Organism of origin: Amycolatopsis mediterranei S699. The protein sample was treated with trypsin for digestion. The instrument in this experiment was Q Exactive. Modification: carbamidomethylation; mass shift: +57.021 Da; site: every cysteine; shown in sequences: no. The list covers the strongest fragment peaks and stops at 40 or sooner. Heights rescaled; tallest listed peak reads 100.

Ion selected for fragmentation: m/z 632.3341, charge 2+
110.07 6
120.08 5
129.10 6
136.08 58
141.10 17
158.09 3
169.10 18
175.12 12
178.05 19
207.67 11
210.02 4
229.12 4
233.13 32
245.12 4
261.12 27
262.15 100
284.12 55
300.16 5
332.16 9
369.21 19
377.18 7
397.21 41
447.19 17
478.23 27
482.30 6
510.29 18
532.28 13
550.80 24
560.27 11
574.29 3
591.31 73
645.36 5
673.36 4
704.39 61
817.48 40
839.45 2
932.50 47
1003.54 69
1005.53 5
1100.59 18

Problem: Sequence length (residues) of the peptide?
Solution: 11 amino acid residues.

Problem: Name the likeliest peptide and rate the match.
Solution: YPADLILTDSR - almost certain, 99%

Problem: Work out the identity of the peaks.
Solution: 175.12 [y1+]; 262.15 [y2+]; 377.18 [y3+]; 478.23 [y4+]; 591.31 [y5+]; 704.39 [y6+]; 817.48 [y7+]; 932.50 [y8+]; 1003.54 [y9+]; 1100.59 [y10+]; 550.80 [y10++]; 261.12 [b2+]; 332.16 [b3+]; 447.19 [b4+]; 560.27 [b5+]; 673.36 [b6+]; 158.09 [y1-NH3+]; 245.12 [y2-NH3+]; 233.13 [a2+]; 532.28 [a5+]; 645.36 [a6+]; 141.10 [internal PA-CO]; 169.10 [internal PA]; 229.12 [internal DL]; 284.12 [internal PAD]; 300.16 [internal ADL]; 397.21 [internal PADL]; 510.29 [internal PADLI]; 136.08 [Imm-Y]

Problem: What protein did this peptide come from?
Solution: ABC transporter substrate-binding protein (RAM_25620, A0A9R0NZL4), residues 271 to 281.

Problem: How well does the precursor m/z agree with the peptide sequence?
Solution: Computed m/z 632.3326, giving +2.4 ppm error.

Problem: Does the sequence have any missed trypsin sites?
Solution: Count: 0.

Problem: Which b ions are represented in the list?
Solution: b2, b3, b4, b5 and b6.